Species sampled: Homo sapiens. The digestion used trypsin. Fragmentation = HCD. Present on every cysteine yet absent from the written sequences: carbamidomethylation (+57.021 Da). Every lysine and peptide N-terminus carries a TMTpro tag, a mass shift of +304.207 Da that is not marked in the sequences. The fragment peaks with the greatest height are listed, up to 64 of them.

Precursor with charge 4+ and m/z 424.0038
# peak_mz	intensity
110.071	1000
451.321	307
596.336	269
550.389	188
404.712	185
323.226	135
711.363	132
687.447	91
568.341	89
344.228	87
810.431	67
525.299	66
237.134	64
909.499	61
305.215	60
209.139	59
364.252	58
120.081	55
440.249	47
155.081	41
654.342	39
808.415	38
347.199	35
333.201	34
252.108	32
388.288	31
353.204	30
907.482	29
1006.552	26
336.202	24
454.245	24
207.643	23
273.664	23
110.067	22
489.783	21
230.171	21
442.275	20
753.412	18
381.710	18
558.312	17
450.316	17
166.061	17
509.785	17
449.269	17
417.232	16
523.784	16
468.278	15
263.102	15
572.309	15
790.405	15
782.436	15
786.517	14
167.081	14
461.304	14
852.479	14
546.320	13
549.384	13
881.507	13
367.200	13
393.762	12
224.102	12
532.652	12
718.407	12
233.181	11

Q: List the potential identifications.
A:
1) PGSFDVVHVK (confidence 0.99)

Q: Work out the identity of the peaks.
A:
m/z 110.071: imm(H)
m/z 451.321: y1
m/z 550.389: y2
m/z 687.447: y3
m/z 344.228: y3++
m/z 237.134: int. VH
m/z 305.215: whole tag
m/z 209.139: int. VH-CO
m/z 120.081: imm(F)
m/z 808.415: b5
m/z 907.482: b6
m/z 1006.552: b7
m/z 336.202: int. VVH
m/z 263.102: int. FD
m/z 572.309: b8++
m/z 790.405: b5-H2O
m/z 786.517: y4
m/z 546.320: b3
m/z 393.762: y4++

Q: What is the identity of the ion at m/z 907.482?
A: Assignment for m/z 907.482: b6, i.e. the first 6 residues (PGSFDV), charge 1+.

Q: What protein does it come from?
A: Small ribosomal subunit protein eS4, X isoform (RPS4X, P62701), residues 202 to 211; it is shared, with other genes numbering 1.